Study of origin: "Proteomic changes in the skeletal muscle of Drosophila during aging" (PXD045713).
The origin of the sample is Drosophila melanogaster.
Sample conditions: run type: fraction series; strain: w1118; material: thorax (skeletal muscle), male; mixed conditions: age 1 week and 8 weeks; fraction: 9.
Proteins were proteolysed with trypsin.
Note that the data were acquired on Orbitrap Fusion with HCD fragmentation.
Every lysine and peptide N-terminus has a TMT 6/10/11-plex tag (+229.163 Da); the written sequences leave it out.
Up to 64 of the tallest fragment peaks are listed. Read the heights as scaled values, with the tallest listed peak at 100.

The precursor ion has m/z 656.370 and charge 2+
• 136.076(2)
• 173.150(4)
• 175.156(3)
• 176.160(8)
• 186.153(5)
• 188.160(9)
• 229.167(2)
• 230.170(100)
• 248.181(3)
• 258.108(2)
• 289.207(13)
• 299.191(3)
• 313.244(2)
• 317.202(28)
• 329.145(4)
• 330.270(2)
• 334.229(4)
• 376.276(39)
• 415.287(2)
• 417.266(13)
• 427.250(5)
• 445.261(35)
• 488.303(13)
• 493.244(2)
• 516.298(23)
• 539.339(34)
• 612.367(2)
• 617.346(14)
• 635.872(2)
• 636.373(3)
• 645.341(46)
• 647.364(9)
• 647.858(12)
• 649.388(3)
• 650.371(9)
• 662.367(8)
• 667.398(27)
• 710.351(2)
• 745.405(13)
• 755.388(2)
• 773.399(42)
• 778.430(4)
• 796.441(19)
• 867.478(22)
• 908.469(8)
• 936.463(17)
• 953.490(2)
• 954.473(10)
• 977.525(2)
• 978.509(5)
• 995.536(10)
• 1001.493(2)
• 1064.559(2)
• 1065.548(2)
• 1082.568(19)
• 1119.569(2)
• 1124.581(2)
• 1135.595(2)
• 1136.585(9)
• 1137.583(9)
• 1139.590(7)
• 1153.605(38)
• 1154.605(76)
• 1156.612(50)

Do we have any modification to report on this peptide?
Negative.

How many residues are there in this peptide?
Its length is 7 residues.

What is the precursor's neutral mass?
Result 1310.725 Da; calc: (m/z − 1.00728) × 2.

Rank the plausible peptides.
{"SQAEQYK": "99%"}

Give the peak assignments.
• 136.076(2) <Y immonium>
• 173.150(4) <unassigned>
• 175.156(3) <unassigned>
• 176.160(8) <unassigned>
• 186.153(5) <unassigned>
• 188.160(9) <unassigned>
• 229.167(2) <unassigned>
• 230.170(100) <tag ion>
• 248.181(3) <unassigned>
• 258.108(2) <int. EQ>
• 289.207(13) <a1>
• 299.191(3) <unassigned>
• 313.244(2) <unassigned>
• 317.202(28) <b1>
• 329.145(4) <int. QAE>
• 330.270(2) <unassigned>
• 334.229(4) <unassigned>
• 376.276(39) <y1>
• 415.287(2) <unassigned>
• 417.266(13) <a2>
• 427.250(5) <b2-18>
• 445.261(35) <b2>
• 488.303(13) <a3>
• 493.244(2) <unassigned>
• 516.298(23) <b3>
• 539.339(34) <y2>
• 612.367(2) <unassigned>
• 617.346(14) <a4>
• 635.872(2) <unassigned>
• 636.373(3) <unassigned>
• 645.341(46) <b4>
• 647.364(9) <precursor-18^2+>
• 647.858(12) <precursor-17^2+>
• 649.388(3) <y3-18>
• 650.371(9) <y3-17>
• 662.367(8) <unassigned>
• 667.398(27) <y3>
• 710.351(2) <unassigned>
• 745.405(13) <a5>
• 755.388(2) <b5-18>
• 773.399(42) <b5>
• 778.430(4) <y4-18>
• 796.441(19) <y4>
• 867.478(22) <y5>
• 908.469(8) <a6>
• 936.463(17) <b6>
• 953.490(2) <unassigned>
• 954.473(10) <unassigned>
• 977.525(2) <y6-18>
• 978.509(5) <y6-17>
• 995.536(10) <y6>
• 1001.493(2) <unassigned>
• 1064.559(2) <unassigned>
• 1065.548(2) <unassigned>
• 1082.568(19) <unassigned>
• 1119.569(2) <unassigned>
• 1124.581(2) <unassigned>
• 1135.595(2) <unassigned>
• 1136.585(9) <unassigned>
• 1137.583(9) <unassigned>
• 1139.590(7) <unassigned>
• 1153.605(38) <unassigned>
• 1154.605(76) <unassigned>
• 1156.612(50) <unassigned>

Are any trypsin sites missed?
None were missed.

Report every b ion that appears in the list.
b1, b2, b3, b4, b5 and b6.

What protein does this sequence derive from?
Transferrin 2 (Tsf2, Q9VTZ5), residues 39 to 45.

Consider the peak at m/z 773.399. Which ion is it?
The annotation at m/z 773.399 is b5, which stands for the first 5 residues (SQAEQ), charge 1+.